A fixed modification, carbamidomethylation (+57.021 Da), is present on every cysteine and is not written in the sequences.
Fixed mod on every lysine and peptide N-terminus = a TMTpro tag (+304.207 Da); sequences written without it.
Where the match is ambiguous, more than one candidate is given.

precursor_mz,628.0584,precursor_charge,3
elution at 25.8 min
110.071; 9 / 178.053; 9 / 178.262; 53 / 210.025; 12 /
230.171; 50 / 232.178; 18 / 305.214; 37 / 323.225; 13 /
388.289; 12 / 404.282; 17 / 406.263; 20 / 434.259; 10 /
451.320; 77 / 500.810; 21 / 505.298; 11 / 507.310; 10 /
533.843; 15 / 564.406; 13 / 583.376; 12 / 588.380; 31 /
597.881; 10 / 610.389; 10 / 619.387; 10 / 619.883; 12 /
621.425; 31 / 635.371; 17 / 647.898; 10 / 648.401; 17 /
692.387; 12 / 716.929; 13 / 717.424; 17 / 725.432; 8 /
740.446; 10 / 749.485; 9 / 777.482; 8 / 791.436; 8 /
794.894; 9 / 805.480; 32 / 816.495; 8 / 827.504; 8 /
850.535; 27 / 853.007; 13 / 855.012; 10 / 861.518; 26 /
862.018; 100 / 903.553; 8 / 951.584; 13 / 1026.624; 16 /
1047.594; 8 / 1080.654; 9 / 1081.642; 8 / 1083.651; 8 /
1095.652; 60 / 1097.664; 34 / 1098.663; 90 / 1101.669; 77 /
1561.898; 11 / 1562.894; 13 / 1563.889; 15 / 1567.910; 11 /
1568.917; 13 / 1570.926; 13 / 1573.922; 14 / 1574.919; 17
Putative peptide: VKTEVEHK
Estimated confidence: fairly confident
Runners-up: none
Precursor error: +1.5 ppm
Matched intensity: 18%
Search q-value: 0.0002
Protein: Titin (Ttn, A2ASS6)
Organism: Mus musculus
Measured neutral mass: 1881.153 Da
Interpreted peaks: 451.320: y1, 305.214: cleaved tag, 588.380: y2, 404.282: b1, 717.424: y3, 533.843: b4++, 583.376: b5++, 647.898: b6++, 110.071: immonium H, 816.495: y4

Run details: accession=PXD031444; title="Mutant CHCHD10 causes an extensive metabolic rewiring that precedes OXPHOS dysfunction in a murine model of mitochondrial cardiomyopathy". organism=Mus musculus. Digestion: trypsin. Fragmentation by HCD; spectra measured on Orbitrap Fusion Lumos.